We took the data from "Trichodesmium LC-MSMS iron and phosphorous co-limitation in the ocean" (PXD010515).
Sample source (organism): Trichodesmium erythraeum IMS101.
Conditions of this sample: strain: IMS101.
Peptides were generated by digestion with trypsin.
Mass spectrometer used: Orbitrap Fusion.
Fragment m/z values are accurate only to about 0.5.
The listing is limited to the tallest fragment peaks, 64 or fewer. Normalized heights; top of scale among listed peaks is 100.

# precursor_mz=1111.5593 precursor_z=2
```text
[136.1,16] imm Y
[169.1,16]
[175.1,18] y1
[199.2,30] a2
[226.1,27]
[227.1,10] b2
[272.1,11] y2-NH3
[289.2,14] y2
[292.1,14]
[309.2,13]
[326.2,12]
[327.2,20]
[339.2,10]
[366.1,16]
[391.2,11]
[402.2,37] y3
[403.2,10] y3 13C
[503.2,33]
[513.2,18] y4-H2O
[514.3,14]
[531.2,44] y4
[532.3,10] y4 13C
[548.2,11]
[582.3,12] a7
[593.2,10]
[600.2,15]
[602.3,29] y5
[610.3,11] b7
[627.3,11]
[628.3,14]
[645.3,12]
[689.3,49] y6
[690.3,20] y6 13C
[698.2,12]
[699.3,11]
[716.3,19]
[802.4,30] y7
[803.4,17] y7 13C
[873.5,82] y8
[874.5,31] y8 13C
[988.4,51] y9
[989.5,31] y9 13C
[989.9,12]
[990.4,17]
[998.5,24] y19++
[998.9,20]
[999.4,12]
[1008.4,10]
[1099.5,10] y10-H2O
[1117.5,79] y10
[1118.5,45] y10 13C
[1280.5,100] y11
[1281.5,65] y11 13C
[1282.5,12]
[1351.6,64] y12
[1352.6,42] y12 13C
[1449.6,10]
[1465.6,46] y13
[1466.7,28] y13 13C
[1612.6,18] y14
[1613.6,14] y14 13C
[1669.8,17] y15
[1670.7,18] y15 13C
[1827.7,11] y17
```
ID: LIPAGTGFNAYEDALSAEINR (confident)
Modified residues: none
Elemental formula: C98H152N26O33
Precursor mass error: +1.1 ppm
Intensity explained: 75%
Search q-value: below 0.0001
Source protein: DNA-directed RNA polymerase subunit beta' (rpoC2, Q110H3)